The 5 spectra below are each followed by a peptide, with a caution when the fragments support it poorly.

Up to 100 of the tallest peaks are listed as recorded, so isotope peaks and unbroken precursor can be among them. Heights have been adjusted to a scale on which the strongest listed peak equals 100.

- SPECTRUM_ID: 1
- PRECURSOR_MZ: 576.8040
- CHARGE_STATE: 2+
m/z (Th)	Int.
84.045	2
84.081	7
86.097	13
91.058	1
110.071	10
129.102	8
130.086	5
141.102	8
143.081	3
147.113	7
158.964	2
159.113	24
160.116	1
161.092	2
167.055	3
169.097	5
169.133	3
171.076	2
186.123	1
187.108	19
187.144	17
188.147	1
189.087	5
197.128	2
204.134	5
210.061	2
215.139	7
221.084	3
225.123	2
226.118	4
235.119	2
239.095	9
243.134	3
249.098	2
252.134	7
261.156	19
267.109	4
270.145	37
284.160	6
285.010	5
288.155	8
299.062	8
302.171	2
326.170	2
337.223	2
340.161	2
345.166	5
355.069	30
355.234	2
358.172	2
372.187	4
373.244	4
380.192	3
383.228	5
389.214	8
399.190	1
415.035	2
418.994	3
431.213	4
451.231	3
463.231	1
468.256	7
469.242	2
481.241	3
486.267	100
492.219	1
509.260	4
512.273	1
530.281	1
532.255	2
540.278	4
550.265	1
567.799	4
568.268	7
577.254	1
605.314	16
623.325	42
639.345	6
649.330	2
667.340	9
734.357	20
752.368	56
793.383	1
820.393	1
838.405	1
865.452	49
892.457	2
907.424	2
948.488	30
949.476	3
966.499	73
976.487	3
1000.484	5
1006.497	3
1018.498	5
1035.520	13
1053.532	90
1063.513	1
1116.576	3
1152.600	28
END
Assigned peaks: imm(E-H2O) at 84.045 | imm(K-NH3) at 84.081 | imm(L/I) at 86.097 | imm(H) at 110.071 | y1-H2O+ at 129.102 | y1-NH3+ at 130.086 | y1+ at 147.113 | a2+ at 159.113 | a2+ isotope at 160.116 | int ST-CO at 161.092 | b2-H2O+ at 169.097 | int ST-H2O at 171.076 | y2-H2O+ at 186.123 | b2+ at 187.108 | int TI-CO at 187.144 | int TI-CO isotope at 188.147 | int ST at 189.087 | int TI-H2O at 197.128 | y2+ at 204.134 | int TI at 215.139 | int IE-H2O at 225.123 | int PQ at 226.118 | int HP at 235.119 | int IE at 243.134 | int EH-H2O at 249.098 | y3+ at 261.156 | int EH at 267.109 | b3-H2O+ at 270.145 | int STI-H2O at 284.160 | b3+ at 288.155 | int STI at 302.171 | int PQGG at 340.161 | y4-NH3+ at 372.187 | int IEH at 380.192 | b4-H2O+ at 383.228 | y4+ at 389.214 | int STIE at 431.213 | y5-NH3+ at 469.242 | int TIEH at 481.241 | y5+ at 486.267 | int EHPQ at 492.219 | b5-H2O+ at 512.273 | b5+ at 530.281 | precursor-H2O++ at 567.799 | y6+ at 623.325 | a6+ at 639.345 | b6-H2O+ at 649.330 | b6+ at 667.340 | y7-H2O+ at 734.357 | y7+ at 752.368 | y8+ at 865.452 | b8+ at 892.457 | y9-H2O+ at 948.488 | b9+ at 949.476 | y9+ at 966.499 | b10+ at 1006.497 | y10-H2O+ at 1035.520 | y10+ at 1053.532 | precursor+ at 1152.600
Assignment: VSTIEHPQGGK - 0.99
Species: Candidatus Nitrosocaldus

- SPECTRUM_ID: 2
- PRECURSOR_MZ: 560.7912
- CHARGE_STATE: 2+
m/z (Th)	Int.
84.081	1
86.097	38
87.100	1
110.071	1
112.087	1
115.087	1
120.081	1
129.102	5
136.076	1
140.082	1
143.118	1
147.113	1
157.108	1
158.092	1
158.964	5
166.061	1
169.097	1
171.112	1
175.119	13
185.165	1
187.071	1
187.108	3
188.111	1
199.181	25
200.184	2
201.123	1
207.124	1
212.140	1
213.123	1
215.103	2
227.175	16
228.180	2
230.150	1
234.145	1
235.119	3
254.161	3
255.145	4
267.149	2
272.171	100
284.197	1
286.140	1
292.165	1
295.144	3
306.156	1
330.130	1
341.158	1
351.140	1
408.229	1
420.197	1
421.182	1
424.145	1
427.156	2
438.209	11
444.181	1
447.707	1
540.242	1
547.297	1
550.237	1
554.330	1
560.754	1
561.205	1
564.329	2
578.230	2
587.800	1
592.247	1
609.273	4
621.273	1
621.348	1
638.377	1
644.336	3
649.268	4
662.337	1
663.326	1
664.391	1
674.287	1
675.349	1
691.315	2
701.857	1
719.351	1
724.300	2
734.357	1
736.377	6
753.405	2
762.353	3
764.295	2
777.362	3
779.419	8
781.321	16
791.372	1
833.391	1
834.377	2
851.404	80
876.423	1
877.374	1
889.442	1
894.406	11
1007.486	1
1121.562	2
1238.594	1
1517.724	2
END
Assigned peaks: imm(K-NH3) at 84.081 | imm(L/I) at 86.097 | imm(L/I) isotope at 87.100 | y1-H2O+ at 129.102 | y1+ at 147.113 | a2+ at 199.181 | a2+ isotope at 200.184 | b2+ at 227.175 | b2+ isotope at 228.180 | y2+ at 234.145 | y8++ at 447.707 | y8-NH3+ at 877.374 | y8+ at 894.406 | y9+ at 1007.486
Assignment: LLMGM[+15.9949]PVESK - 0.55; or LLM[+15.9949]GMPVESK - 0.30
The doubt is over which residue is modified.
Species: Candidatus Nitrosocaldus

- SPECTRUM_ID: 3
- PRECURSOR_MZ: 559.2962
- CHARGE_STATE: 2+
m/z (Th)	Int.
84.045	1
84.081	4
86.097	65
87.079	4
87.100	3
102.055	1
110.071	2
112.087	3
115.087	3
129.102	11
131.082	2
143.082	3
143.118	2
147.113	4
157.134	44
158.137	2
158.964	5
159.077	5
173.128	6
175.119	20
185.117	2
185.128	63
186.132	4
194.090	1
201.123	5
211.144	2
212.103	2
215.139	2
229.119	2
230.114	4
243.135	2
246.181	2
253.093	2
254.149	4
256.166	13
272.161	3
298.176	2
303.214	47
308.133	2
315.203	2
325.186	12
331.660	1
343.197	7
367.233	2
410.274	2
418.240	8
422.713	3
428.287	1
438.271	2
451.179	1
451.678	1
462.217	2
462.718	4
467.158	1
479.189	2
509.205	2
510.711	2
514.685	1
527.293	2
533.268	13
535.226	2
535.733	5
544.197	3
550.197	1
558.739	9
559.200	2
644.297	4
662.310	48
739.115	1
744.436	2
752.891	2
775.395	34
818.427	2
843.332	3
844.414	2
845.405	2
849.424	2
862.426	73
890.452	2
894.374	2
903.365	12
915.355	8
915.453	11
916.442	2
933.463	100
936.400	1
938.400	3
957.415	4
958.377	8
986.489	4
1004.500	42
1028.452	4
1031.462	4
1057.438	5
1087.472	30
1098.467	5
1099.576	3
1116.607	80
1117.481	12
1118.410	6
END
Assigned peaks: imm(E-H2O) at 84.045 | imm(K-NH3) at 84.081 | imm(L/I) at 86.097 | imm(L/I) isotope at 87.100 | imm(E) at 102.055 | imm(R-NH3) at 112.087 | int AA-CO at 115.087 | int AS-CO at 131.082 | int AA at 143.082 | a2+ at 157.134 | a2+ isotope at 158.137 | int AS at 159.077 | int SI-CO at 173.128 | y1+ at 175.119 | b2+ at 185.128 | b2+ isotope at 186.132 | int SI at 201.123 | int AAS-H2O at 212.103 | int IE-CO at 215.139 | int AAS at 230.114 | int IE at 243.135 | int ASI-H2O at 254.149 | b3+ at 256.166 | int ASI at 272.161 | y2+ at 303.214 | a4+ at 315.203 | b4-H2O+ at 325.186 | y5++ at 331.660 | b4+ at 343.197 | y3+ at 418.240 | y7-H2O++ at 422.713 | b5-H2O+ at 438.271 | y4+ at 533.268 | y5-H2O+ at 644.297 | y5+ at 662.310 | y6+ at 775.395 | y7-H2O+ at 844.414 | y7-NH3+ at 845.405 | y7+ at 862.426 | y8-H2O+ at 915.453 | y8-NH3+ at 916.442 | y8+ at 933.463 | y9-H2O+ at 986.489 | y9+ at 1004.500
Assignment: LAASIEDDKR - 0.99
Species: Candidatus Nitrosocaldus

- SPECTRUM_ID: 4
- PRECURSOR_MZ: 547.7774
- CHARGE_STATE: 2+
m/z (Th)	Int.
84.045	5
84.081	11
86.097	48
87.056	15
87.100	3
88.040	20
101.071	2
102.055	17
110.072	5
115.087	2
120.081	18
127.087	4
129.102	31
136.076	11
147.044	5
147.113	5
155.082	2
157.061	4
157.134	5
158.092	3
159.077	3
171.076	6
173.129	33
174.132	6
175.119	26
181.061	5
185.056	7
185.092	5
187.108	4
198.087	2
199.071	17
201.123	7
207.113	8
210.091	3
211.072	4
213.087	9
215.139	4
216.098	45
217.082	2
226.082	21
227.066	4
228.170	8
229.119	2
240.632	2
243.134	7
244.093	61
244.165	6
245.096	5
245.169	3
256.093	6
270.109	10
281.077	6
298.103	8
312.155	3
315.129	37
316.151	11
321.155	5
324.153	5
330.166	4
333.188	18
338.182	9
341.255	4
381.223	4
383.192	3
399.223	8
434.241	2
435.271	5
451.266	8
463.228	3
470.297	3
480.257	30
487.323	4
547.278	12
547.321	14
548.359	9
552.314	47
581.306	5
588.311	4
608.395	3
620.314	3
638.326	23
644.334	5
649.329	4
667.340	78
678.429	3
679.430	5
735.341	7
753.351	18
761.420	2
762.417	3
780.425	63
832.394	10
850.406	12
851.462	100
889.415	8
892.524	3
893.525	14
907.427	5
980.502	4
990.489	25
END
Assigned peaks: imm(E-H2O) at 84.045 | imm(L/I) at 86.097 | a1+ at 87.056 | imm(L/I) isotope at 87.100 | imm(D) at 88.040 | imm(E) at 102.055 | imm(Y) at 136.076 | y1-NH3+ at 158.092 | y1+ at 175.119 | int DT-H2O at 199.071 | int ID-CO at 201.123 | int TL at 215.139 | a2+ at 216.098 | int DT at 217.082 | b2-H2O+ at 226.082 | b2-NH3+ at 227.066 | int ID at 229.119 | b2+ at 244.093 | b2+ isotope at 245.096 | b3-NH3+ at 298.103 | int IDT-H2O at 312.155 | b3+ at 315.129 | y2-NH3+ at 321.155 | int IDT at 330.166 | y2+ at 338.182 | y3-NH3+ at 434.241 | y3+ at 451.266 | y4+ at 552.314 | y5-H2O+ at 649.329 | y5+ at 667.340 | y6-H2O+ at 762.417 | y6+ at 780.425 | y7+ at 851.462 | y8+ at 980.502
Assignment: NEAIDTLYR - 0.99
Species: Candidatus Nitrosocaldus

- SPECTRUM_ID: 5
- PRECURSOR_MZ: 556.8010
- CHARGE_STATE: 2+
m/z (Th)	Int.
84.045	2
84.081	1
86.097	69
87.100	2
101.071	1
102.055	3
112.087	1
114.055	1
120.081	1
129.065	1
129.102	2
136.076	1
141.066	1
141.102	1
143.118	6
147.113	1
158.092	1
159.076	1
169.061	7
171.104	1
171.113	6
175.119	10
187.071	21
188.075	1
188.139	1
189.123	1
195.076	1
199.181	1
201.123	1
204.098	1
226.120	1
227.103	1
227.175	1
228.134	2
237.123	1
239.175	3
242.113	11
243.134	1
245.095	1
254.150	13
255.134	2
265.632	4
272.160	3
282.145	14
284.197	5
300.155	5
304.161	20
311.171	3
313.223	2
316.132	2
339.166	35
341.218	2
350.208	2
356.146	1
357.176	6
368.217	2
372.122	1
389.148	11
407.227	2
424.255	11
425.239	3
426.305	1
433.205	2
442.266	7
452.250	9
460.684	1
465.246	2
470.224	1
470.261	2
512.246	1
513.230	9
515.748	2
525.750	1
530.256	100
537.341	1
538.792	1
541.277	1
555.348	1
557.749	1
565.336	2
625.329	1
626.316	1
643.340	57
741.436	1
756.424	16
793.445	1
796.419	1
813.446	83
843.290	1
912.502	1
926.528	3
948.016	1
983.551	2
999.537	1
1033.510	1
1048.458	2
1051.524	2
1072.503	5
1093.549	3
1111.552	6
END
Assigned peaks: imm(E-H2O) at 84.045 | imm(L/I) at 86.097 | imm(L/I) isotope at 87.100 | a1+ at 102.055 | imm(R-NH3) at 112.087 | int GI-CO at 143.118 | y1-NH3+ at 158.092 | a2+ at 159.076 | b2-H2O+ at 169.061 | int GI at 171.113 | y1+ at 175.119 | b2+ at 187.071 | b2+ isotope at 188.075 | int LL-CO at 199.181 | int PE at 227.103 | int LL at 227.175 | int GIG at 228.134 | a3+ at 272.160 | b3-H2O+ at 282.145 | int IGL at 284.197 | b3+ at 300.155 | y2+ at 304.161 | b4-H2O+ at 339.166 | int GIGL at 341.218 | int PEE at 356.146 | b4+ at 357.176 | y7++ at 407.227 | y3+ at 433.205 | a5+ at 442.266 | b5-H2O+ at 452.250 | b5+ at 470.261 | y4-H2O+ at 512.246 | y4-NH3+ at 513.230 | y4+ at 530.256 | b6-H2O+ at 565.336 | y5-H2O+ at 625.329 | y5-NH3+ at 626.316 | y5+ at 643.340 | y6+ at 756.424 | y7-NH3+ at 796.419 | y7+ at 813.446 | y8+ at 926.528 | y9+ at 983.551
Assignment: EGIGLLPEER - 0.99
Species: Candidatus Nitrosocaldus

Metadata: The analysed material came from Candidatus Nitrosocaldus cavascurensis. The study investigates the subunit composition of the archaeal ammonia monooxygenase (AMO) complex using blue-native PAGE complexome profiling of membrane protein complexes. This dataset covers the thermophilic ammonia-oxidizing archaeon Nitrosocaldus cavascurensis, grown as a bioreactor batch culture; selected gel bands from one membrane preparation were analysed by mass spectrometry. Cleaved with trypsin. The mass spectrometer was Q Exactive HF. Multiply charged fragments may be listed at their singly charged m/z, since the data were charge-deconvoluted.